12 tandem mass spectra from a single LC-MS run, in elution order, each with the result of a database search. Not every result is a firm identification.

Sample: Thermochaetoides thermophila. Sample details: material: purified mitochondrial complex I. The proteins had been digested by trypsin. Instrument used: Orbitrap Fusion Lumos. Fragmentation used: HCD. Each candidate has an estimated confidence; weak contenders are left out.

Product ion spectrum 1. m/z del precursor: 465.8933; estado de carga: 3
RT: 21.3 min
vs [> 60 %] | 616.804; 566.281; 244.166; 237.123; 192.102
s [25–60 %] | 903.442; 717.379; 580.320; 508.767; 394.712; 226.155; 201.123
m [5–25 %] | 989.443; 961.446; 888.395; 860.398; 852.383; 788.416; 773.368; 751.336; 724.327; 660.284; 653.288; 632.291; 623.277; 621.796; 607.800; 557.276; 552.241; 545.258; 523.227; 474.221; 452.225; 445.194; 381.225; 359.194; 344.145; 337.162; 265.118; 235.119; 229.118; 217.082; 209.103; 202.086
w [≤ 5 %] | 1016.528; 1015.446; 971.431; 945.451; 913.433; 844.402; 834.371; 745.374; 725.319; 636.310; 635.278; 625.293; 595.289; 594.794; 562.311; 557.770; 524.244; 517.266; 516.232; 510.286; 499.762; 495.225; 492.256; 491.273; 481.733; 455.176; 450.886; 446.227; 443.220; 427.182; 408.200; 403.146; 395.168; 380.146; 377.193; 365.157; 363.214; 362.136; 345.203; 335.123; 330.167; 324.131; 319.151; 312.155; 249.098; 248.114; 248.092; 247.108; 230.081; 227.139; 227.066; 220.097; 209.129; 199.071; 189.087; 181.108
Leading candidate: YTDIDAHAQHPK [0.99]
Precursor error: +0.1 ppm
Share of listed intensity explained: 71%
Protein: Acetyl-CoA hydrolase (CTHT_0015140, G0S1X1)
Position in protein: 724-735
Peak annotations:
ion	m/z
int. AH-CO	181.108
int. TD-CO	189.087
int. TD-H2O	199.071
int. DI-CO	201.123
int. AH	209.103
int. TD	217.082
y2-H2O	226.155
y2-NH3	227.139
int. DI	229.118
int. HP	235.119
a2	237.123
y2	244.166
b2-H2O	247.108
b2	265.118
int. TDI-H2O	312.155
int. DAH	324.131
int. TDI	330.167
int. HAQ	337.162
int. DID	344.145
y6++	359.194
b3-H2O	362.136
y3-H2O	363.214
b3	380.146
y3	381.225
y7++	394.712
int. DAHA	395.168
int. AHAQ	408.200
y8-H2O++	443.220
int. TDID	445.194
y8++	452.225
int. HAQH	474.221
y4-H2O	491.273
y4-NH3	492.256
y9-H2O++	499.762
y9++	508.767
y10-H2O++	557.276
y10-NH3++	557.770
y10++	566.281
y5	580.320
y11-H2O++	607.800
y11++	616.804
y6	717.379
y7	788.416
y8	903.442
b9	1015.446
y9	1016.528

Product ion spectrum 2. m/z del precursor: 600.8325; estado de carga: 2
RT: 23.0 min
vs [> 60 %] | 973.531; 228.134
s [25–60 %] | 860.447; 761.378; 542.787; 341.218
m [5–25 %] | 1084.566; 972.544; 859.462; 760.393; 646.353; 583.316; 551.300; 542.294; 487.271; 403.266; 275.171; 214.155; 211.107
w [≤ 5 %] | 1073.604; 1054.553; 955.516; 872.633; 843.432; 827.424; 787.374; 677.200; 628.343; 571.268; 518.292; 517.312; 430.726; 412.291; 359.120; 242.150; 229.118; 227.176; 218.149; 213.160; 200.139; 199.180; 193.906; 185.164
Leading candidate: VQLVDQN[Deamidated]KGAK [0.98]
Precursor error: -0.5 ppm
Share of listed intensity explained: 86%
Protein: NADH-ubiquinone oxidoreductase 78 kDa subunit, mitochondrial (CTHT_0005960, G0RYA1)
Position in protein: 680-690
Peak annotations:
ion	m/z
int. LV-CO	185.164
a2	200.139
b2-NH3	211.107
int. LV	213.160
int. QL-CO	214.155
y2	218.149
b2	228.134
int. QL	242.150
y3	275.171
b3	341.218
int. DQN[Deamidated]	359.120
y4	403.266
y8++	430.726
y9++	487.271
y5	518.292
y10-H2O++	542.294
y10-NH3++	542.787
y10++	551.300
y6	646.353
y7	761.378
y8	860.447
y9-H2O	955.516
y9	973.531
b10	1054.553
y10-NH3	1084.566

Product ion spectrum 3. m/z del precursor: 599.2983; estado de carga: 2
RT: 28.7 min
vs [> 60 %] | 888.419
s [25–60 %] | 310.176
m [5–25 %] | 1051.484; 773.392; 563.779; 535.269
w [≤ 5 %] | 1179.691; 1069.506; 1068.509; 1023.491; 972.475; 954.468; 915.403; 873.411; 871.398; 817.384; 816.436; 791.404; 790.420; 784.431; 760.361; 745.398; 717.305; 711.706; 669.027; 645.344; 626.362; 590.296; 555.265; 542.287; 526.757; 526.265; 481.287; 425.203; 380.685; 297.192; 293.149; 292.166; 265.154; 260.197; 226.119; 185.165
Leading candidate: AGPVRYEDYK [0.99]
Precursor error: -0.5 ppm
Share of listed intensity explained: 86%
Protein: NADH-ubiquinone oxidoreductase 49 kDa subunit-like protein (CTHT_0057080, G0SCG0)
Position in protein: 396-405
Peak annotations:
ion	m/z
b3	226.119
y2-H2O	292.166
y2-NH3	293.149
y2	310.176
y3	425.203
b5	481.287
y8-H2O++	526.265
y8-NH3++	526.757
y8++	535.269
y9-NH3++	555.265
y9++	563.779
p-H2O++	590.296
y5	717.305
a7	745.398
int. PVRYED	760.361
b7	773.392
b8-NH3	871.398
y6	873.411
b8	888.419
y7-H2O	954.468
y7	972.475
a9	1023.491
b9	1051.484

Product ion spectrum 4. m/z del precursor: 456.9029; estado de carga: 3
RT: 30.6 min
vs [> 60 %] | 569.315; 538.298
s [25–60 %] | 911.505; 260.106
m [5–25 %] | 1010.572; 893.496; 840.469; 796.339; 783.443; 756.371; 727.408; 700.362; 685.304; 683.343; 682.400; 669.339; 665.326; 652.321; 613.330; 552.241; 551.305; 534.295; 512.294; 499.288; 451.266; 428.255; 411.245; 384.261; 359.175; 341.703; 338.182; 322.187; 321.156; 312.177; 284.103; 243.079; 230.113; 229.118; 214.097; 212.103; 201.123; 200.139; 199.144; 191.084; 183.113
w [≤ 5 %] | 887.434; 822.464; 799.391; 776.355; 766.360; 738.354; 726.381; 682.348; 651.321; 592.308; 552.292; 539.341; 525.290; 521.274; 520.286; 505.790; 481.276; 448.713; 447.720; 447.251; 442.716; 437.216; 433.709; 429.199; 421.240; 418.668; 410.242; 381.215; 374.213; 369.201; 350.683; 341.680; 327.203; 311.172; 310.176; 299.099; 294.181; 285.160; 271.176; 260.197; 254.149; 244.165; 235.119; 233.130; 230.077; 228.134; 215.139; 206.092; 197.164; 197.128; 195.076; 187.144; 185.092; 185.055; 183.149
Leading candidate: KAALN[Deamidated]NSMSLYR [0.95]
Precursor error: +0.1 ppm
Share of listed intensity explained: 32%
Protein: Succinate dehydrogenase [ubiquinone] iron-sulfur subunit, mitochondrial (CTHT_0054850, G0SBU7)
Position in protein: 246-257
Peak annotations:
ion	m/z
b2-NH3	183.113
b2	200.139
b3-NH3	254.149
b3	271.176
y2-NH3	321.156
y2	338.182
b7-H2O++	341.680
b7++	350.683
b4	384.261
y3	451.266
b5-H2O	481.276
b5	499.288
y4-H2O	520.286
y4-NH3	521.274
y4	538.298
b6	613.330
y5	669.339
b7-H2O	682.348
b7	700.362
y6-H2O	738.354
y6	756.371

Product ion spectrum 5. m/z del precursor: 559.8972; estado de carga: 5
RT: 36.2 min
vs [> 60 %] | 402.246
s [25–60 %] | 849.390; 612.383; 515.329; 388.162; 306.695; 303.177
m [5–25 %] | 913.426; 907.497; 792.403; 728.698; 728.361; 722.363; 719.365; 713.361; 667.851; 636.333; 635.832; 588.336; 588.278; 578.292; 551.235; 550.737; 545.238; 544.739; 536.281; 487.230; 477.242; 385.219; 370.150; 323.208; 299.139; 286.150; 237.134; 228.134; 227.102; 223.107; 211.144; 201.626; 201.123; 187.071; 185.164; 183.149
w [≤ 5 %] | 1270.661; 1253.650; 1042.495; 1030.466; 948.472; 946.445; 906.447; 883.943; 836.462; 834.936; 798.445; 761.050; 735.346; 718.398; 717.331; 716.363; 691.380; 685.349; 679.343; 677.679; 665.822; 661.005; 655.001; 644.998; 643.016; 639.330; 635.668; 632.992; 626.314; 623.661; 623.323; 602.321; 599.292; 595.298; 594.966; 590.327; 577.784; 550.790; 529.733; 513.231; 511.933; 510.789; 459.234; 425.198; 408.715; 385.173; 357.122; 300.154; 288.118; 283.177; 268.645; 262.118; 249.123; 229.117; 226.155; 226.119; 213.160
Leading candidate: SYHVTFNPPKVPGKDDITGEPLVQR with an M+1 precursor [0.99]
Share of listed intensity explained: 71%
Protein: Adenylate kinase (ADK1, G0RY15)
Position in protein: 180-204
Peak annotations:
ion	m/z
int. PL-CO	183.149
int. LV-CO	185.164
int. GE	187.071
int. VT	201.123
y3++	201.626
int. PL	211.144
int. LV	213.160
a2	223.107
int. PK	226.155
int. EP	227.102
int. VQ	228.134
int. DI	229.117
int. HV	237.134
int. TF	249.123
int. FN	262.118
int. PGK	283.177
y2-NH3	286.150
int. TGE	288.118
y2	303.177
y5++	306.695
int. PPK	323.208
b3-H2O	370.150
int. TGEP	385.173
y3-NH3	385.219
b3	388.162
y3	402.246
b7++	425.198
a4	459.234
b4	487.230
int. PGKDD	513.231
y4	515.329
b10-NH3++	577.784
b5	588.278
b16+++	594.966
b16+++ isotope	595.298
y5	612.383
int. PGKDDI	626.314
b11++	635.832
b11++ isotope	636.333
b19+++	685.349
b6-H2O	717.331
b20+++	728.361
b20+++ isotope	728.698
b6	735.346
y7	798.445
b7	849.390
b8	946.445
b11	1270.661

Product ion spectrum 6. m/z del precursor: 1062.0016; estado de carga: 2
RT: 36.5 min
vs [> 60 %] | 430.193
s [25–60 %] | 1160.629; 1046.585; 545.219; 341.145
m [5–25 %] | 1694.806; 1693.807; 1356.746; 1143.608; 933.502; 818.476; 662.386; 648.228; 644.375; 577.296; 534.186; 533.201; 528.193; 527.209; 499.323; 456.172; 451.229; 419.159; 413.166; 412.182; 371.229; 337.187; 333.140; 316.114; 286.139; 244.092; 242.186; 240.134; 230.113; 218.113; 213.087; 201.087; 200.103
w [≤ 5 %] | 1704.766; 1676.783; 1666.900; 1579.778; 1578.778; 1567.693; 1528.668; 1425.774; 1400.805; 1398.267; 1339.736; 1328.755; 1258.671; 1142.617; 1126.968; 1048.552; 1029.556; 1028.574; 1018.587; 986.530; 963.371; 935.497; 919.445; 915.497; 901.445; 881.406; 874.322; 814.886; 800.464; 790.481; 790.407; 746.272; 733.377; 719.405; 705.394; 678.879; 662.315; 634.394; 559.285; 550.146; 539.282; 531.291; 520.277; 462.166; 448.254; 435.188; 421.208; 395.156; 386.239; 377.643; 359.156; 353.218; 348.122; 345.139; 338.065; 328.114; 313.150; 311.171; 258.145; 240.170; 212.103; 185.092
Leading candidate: LKEKYGVDINPVC[Trioxidation]ADPDQA [0.90]
Precursor error: -0.1 ppm
Share of listed intensity explained: 84%
Protein: NADH-ubiquinone oxidoreductase-like protein (CTHT_0016630, G0S2B3)
Position in protein: 181-199
Peak annotations:
ion	m/z
int. DP-CO	185.092
y2-H2O	200.103
y2-NH3	201.087
int. NP	212.103
int. DP	213.087
y2	218.113
int. KE-H2O	240.134
b2	242.186
int. DQ	244.092
int. KE	258.145
int. NPV	311.171
y3-NH3	316.114
int. DPD	328.114
y3	333.140
int. C[Trioxidation]AD	338.065
int. PDQ	341.145
int. PVC[Trioxidation]	348.122
b3-H2O	353.218
b3	371.229
int. KEK	386.239
y4-H2O	412.182
y4-NH3	413.166
int. PVC[Trioxidation]A	419.159
int. EKY	421.208
y4	430.193
int. YGVD	435.188
int. KYGV	448.254
int. DPDQ	456.172
int. NPVC[Trioxidation]	462.166
b4	499.323
y5-H2O	527.209
y5-NH3	528.193
int. PVC[Trioxidation]AD	534.186
y5	545.219
a5	634.394
b5-H2O	644.375
b5	662.386
b12++	678.879
b6	719.405
a7	790.481
b7-H2O	800.464
b7	818.476
b8-H2O	915.497
b8	933.502
y9	963.371
a9	1018.587
b9-H2O	1028.574
b9-NH3	1029.556
b9	1046.585
b10-H2O	1142.617
b10-NH3	1143.608
b10	1160.629
a12	1328.755
b12	1356.746
b14	1578.778
b14 isotope	1579.778
b15-NH3	1676.783
b15	1693.807
b15 isotope	1694.806

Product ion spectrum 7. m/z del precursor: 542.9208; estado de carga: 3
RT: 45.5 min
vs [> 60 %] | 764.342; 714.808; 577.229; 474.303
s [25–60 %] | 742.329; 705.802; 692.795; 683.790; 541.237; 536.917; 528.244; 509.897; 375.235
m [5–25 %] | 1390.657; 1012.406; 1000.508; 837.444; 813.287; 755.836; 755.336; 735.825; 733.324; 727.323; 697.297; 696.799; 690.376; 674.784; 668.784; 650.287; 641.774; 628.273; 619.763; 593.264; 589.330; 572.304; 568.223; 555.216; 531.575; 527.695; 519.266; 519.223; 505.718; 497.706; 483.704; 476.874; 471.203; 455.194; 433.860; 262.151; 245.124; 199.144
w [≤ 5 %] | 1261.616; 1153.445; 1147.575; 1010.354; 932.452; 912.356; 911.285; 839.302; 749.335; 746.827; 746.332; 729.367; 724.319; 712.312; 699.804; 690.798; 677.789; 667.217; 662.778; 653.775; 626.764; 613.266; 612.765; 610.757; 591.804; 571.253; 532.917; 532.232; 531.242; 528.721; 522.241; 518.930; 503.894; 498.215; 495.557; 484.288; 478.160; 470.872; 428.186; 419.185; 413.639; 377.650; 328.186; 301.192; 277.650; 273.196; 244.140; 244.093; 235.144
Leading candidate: VVENFYFTDVISR with a calcium ion in place of two protons (+37.947 Da) (unlocalised) [0.90]
Protein: NADH-ubiquinone oxidoreductase 78 kDa subunit, mitochondrial (CTHT_0005960, G0RYA1)
Position in protein: 699-711
Peak annotations:
ion	m/z
b2	199.144
y2-H2O	244.140
y2-NH3	245.124
y2	262.151
int. DVI	328.186
y3	375.235
y4	474.303
y11+++	476.874
y12+++	509.897
p-H2O+++	536.917
y5-NH3	572.304
y5	589.330
y6	690.376
y11-H2O++	705.802
y11++	714.808
y12-H2O++	755.336
y12-NH3++	755.836
y12++	764.342
y7	837.444
y8	1000.508
y9	1147.575
b9	1153.445
y10	1261.616

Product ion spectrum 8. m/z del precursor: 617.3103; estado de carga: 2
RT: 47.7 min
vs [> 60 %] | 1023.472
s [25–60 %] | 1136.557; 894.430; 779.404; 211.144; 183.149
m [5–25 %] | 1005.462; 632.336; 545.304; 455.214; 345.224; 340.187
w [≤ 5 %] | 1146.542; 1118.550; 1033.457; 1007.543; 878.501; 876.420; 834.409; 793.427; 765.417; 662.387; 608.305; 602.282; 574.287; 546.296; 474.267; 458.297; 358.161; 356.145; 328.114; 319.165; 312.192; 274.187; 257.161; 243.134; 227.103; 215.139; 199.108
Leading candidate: PLEDFSAEAVR [0.99]
Precursor error: +1.9 ppm
Share of listed intensity explained: 94%
Protein: ATP synthase subunit delta, mitochondrial (CTHT_0024170, G0S5B0)
Position in protein: 118-128
Peak annotations:
ion	m/z
a2	183.149
b2	211.144
int. LE-CO	215.139
int. LE	243.134
y2-NH3	257.161
y2	274.187
a3	312.192
b3	340.187
y3	345.224
int. LED	358.161
b4	455.214
y4	474.267
y5	545.304
a5	574.287
b5	602.282
p-H2O++	608.305
y6	632.336
y7	779.404
y8-H2O	876.420
y8	894.430
y9-H2O	1005.462
y9	1023.472
y10-H2O	1118.550
y10	1136.557

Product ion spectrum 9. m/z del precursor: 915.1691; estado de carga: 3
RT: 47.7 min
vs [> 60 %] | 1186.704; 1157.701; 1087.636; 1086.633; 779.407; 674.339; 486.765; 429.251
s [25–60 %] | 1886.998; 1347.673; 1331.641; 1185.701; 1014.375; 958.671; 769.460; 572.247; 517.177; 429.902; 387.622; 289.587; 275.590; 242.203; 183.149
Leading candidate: IIRAVSEFLGVPLPYDDVAQLRDR with an M+1 precursor [0.90]
Share of listed intensity explained: 64%
Protein: NADH-ubiquinone oxidoreductase 78 kDa subunit, mitochondrial (CTHT_0005960, G0RYA1)
Position in protein: 632-655
Peak annotations:
ion	m/z
y7++	429.251
y8++	486.765
y11++	674.339
b7	769.460
y13++	779.407
b10	1086.633
b10 isotope	1087.636
a11	1157.701
b11	1185.701
b11 isotope	1186.704
y11	1347.673

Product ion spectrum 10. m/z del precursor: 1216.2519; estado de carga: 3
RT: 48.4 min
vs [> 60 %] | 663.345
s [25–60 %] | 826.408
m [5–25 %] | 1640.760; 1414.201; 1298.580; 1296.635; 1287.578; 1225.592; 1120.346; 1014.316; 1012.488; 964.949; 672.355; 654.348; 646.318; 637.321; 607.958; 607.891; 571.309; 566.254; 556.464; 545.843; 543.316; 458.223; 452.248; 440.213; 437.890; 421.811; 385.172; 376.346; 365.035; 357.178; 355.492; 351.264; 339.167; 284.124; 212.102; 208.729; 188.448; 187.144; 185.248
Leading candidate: TIENITPADPANPDSIEQVTNEAGGVWYPNSAFK with an M+1 precursor [0.90]
Share of listed intensity explained: 71%
Protein: Acetyl-CoA carboxylase-like protein (CTHT_0021690, G0S3L5)
Position in protein: 1939-1972
Peak annotations:
ion	m/z
a2	187.144
int. NP	212.102
int. PAD	284.124
int. IEN-H2O	339.167
int. IEN	357.178
int. TPAD	385.172
b4-H2O	440.213
y4	452.248
b4	458.223
a5	543.316
int. PADPAN	566.254
b5	571.309
y6-NH3	646.318
b6-H2O	654.348
y6	663.345
b6	672.355
y7	826.408
y8	1012.488
y11	1225.592
y12	1296.635
y15	1640.760

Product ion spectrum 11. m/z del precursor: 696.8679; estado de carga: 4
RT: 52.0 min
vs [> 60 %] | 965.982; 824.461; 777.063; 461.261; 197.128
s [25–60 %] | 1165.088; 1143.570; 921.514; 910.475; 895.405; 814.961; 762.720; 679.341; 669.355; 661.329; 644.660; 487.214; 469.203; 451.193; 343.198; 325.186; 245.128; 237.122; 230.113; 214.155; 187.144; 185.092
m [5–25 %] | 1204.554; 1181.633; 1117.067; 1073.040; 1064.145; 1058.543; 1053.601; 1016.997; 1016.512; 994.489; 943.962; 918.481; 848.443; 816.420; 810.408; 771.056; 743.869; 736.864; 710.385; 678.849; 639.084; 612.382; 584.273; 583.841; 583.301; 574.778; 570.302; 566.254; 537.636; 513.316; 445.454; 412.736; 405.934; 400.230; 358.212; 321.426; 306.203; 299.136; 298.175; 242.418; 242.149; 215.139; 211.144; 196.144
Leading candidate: LTQLPSLTPTEVATLPYPPDVLPGAR plus a calcium ion in place of two protons (+37.947 Da), site not determined [0.40]
Peak annotations:
ion	m/z
a2	187.144
b2-H2O	197.128
b2	215.139
int. LPS	298.175
b3-H2O	325.186
b3	343.198
y4	400.230
y8++	412.736
y9++	461.261
y5	513.316
y6	612.382
y7-NH3	710.385
y8	824.461
y9	921.514
y18++	965.982
y19++	1016.512
y20++	1073.040
y22++	1165.088
y11	1181.633

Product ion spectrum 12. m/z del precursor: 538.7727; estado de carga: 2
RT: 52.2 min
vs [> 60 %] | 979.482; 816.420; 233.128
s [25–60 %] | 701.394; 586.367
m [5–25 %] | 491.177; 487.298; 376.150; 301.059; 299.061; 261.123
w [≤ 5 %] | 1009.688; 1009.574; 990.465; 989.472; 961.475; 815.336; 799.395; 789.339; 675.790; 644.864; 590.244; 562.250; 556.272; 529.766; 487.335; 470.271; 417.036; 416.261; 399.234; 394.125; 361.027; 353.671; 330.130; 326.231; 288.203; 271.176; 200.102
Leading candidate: PYDDVAQLR [0.99]
Precursor error: +1.0 ppm
Share of listed intensity explained: 93%
Protein: NADH-ubiquinone oxidoreductase 78 kDa subunit, mitochondrial (CTHT_0005960, G0RYA1)
Position in protein: 645-653
Peak annotations:
ion	m/z
int. AQ	200.102
a2	233.128
b2	261.123
y2-NH3	271.176
y2	288.203
int. DDV	330.130
b3	376.150
int. YDD	394.125
y3-NH3	399.234
y3	416.261
y4-NH3	470.271
y4	487.298
b4	491.177
p-H2O++	529.766
a5	562.250
y5	586.367
b5	590.244
y6	701.394
b7	789.339
y7-NH3	799.395
y7	816.420
y8-H2O	961.475
y8	979.482